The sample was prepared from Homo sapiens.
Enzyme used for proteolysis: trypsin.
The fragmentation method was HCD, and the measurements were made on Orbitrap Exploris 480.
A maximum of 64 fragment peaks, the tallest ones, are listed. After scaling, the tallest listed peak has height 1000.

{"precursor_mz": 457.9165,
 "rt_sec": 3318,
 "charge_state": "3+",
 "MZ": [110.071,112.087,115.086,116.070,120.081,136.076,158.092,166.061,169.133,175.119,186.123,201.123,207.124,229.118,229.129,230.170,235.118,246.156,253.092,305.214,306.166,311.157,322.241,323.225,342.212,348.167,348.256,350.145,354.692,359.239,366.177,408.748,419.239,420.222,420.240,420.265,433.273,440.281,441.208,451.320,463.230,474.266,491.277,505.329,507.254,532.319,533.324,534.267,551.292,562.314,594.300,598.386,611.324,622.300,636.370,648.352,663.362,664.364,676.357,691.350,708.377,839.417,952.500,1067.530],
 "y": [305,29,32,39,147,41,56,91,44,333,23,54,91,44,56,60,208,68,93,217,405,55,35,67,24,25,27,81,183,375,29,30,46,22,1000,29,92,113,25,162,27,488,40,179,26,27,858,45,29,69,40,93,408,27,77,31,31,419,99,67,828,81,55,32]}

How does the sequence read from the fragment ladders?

The 3+ precursor at m/z 457.9165 corresponds to a neutral mass of 1370.728 Da.

y ions, from the C-terminus, starting at water plus a proton (19.018):
y1 175.119: +156.101 = R
y2 246.156: +71.037 = A
y3 359.239: +113.083 = L/I
y4 474.266: +115.027 = D
y5 611.324: +137.058 = H
y6 708.377: +97.053 = P
y7 839.417: +131.040 = M
y8 952.500: +113.083 = L/I
MH+ minus the last y ion: 419.23 = D with the terminal +304.21

b ladder (N-terminus first), start = proton (1.007):
b1 420.240: +419.233 = D with the terminal +304.21
b2 533.324: +113.084 = L/I
b3 664.364: +131.040 = M

It matches (+304.21)-DLMPHDLAR, which is 1370.730 Da by calculation. Telling L from I takes more than these masses.

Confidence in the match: 0.99
Identified fragments: b1 420.240, b2 533.324, y6 708.377, y4 474.266, b3 664.364, y5 611.324, y5++ 306.166, y3 359.239, y1 175.119, imm H 110.071, whole tag 305.214, int. PH 235.118, y6++ 354.692, a2 505.329, int. HD 253.092, int. PH-CO 207.124, int. PHD 350.145, y7 839.417, a3 636.370, y2 246.156, y6-NH3 691.350, y2-NH3 229.129, y1-NH3 158.092, y8 952.500, int. DL-CO 201.123, int. PHDLA 534.267, int. DL 229.118, y5-NH3 594.300, int. HDL 366.177, imm R-NH3 112.087, int. PHDL 463.230, b6++ 507.254, y3-NH3 342.212